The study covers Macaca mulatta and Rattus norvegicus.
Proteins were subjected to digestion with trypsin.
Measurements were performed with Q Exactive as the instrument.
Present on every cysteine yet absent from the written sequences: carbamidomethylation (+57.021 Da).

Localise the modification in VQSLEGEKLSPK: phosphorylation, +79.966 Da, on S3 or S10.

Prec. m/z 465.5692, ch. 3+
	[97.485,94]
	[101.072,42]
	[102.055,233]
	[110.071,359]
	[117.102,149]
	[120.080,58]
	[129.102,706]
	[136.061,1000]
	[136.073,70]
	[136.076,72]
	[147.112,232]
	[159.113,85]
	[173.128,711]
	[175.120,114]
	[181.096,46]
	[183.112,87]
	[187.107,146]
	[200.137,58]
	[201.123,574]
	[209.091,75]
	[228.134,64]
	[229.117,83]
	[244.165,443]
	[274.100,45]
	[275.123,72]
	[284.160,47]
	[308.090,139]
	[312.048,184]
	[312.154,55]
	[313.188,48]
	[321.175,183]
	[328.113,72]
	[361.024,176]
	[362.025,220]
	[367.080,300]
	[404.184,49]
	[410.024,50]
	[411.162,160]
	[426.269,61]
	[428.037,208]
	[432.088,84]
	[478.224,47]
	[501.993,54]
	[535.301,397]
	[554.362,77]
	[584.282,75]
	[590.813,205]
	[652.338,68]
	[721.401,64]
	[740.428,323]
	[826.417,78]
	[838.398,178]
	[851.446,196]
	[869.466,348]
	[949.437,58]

Fits S10, not S3: y3 at 411.162, y5 at 652.338 and y7 at 838.398. The residue carrying it is S10: VQSLEGEKLS[Phospho]PK.

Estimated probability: 99%
Ions assigned:
ion	m/z
y1	147.112
y2	244.165
y3	411.162
y5	652.338
y7	838.398
y10²⁺	584.282
b2	228.134
y1-H2O	129.102
y3-H3PO4	313.188
y4-H3PO4	426.269
y5-H3PO4	554.362
y7-H3PO4	740.428
y8-H3PO4	869.466
y8-H2O	949.437
y10-H3PO4²⁺	535.301
a2	200.137
imm. Q	101.072
imm. E	102.055